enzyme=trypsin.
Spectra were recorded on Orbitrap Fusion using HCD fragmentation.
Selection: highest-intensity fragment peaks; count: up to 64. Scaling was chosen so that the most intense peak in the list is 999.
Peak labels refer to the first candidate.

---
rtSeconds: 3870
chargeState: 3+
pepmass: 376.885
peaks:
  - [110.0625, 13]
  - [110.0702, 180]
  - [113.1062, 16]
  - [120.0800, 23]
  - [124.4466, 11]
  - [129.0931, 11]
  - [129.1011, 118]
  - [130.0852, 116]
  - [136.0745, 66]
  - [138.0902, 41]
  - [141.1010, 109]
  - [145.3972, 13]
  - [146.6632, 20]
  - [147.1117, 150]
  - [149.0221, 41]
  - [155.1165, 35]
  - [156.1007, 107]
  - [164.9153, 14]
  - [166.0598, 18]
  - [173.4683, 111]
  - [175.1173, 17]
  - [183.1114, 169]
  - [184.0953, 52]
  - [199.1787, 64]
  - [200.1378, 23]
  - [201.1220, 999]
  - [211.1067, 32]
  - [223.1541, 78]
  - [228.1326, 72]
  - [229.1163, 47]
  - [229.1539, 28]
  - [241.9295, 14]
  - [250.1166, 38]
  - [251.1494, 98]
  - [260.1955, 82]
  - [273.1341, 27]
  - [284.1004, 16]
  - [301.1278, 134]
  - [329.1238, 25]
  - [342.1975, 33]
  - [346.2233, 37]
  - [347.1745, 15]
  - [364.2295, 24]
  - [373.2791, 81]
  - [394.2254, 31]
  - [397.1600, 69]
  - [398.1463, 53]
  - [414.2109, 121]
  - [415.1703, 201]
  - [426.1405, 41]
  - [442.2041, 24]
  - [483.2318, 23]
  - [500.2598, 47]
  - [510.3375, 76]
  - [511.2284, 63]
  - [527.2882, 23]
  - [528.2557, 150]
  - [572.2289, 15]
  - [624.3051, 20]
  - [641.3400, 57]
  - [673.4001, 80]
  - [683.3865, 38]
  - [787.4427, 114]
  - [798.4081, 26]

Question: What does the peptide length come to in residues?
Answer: Length: 9 residues.

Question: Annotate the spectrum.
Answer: 147.1117 is y1; 260.1955 is y2; 373.2791 is y3; 510.3375 is y4; 673.4001 is y5; 787.4427 is y6; 394.2254 is y6^2+; 229.1163 is b2; 342.1975 is b3; 129.1011 is y1-H2O; 130.0852 is y1-NH3; 211.1067 is b2-H2O; 201.1220 is a2; 200.1378 is int. LN-CO; 223.1541 is int. HI-CO; 228.1326 is int. LN; 251.1494 is int. HI; 273.1341 is int. YH-CO; 301.1278 is int. YH; 364.2295 is int. HIL; 414.2109 is int. YHI; 415.1703 is int. NYH; 528.2557 is int. LNYH; 110.0702 is imm(H); 136.0745 is imm(Y)

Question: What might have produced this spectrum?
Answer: DLLNYHILK
Estimated probability: 99%